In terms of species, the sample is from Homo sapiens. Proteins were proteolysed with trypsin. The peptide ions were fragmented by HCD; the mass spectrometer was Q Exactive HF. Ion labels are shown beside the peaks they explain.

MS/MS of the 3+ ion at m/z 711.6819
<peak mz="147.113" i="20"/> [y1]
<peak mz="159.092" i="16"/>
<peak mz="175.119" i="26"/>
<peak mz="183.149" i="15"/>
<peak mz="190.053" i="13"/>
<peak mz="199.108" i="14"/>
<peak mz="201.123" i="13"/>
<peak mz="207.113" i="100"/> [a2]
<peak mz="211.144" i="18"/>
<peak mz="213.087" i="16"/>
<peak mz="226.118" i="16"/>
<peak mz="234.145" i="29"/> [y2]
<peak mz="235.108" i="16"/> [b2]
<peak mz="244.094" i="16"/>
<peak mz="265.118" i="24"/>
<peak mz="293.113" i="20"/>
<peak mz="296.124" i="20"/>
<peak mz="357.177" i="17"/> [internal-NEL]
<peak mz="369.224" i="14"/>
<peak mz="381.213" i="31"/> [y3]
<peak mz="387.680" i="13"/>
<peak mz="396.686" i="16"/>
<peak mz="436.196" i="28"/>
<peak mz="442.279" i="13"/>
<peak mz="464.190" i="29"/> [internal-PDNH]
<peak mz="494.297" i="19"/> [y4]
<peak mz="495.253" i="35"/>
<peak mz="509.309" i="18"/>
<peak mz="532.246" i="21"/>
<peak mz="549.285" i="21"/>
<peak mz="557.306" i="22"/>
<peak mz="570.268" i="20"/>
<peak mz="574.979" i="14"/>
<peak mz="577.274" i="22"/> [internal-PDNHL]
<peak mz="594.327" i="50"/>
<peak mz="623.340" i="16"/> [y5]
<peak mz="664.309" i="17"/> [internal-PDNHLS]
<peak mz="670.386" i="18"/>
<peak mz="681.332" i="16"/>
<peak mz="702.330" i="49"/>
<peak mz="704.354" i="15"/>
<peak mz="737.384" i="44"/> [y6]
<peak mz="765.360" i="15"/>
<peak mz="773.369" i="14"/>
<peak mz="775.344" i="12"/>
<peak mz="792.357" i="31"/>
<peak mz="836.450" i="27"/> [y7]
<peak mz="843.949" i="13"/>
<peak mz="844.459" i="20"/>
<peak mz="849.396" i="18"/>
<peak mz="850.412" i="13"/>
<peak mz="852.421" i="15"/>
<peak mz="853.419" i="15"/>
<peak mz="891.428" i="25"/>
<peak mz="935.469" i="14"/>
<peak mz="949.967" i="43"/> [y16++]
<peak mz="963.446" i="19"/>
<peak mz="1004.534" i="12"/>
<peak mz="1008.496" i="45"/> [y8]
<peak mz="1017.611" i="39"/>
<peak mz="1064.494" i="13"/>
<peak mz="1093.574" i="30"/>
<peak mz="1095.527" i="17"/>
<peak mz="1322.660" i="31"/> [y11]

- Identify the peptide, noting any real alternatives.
  - AYPDNHLSQVD(cam)VNELFSK (probable, 90%)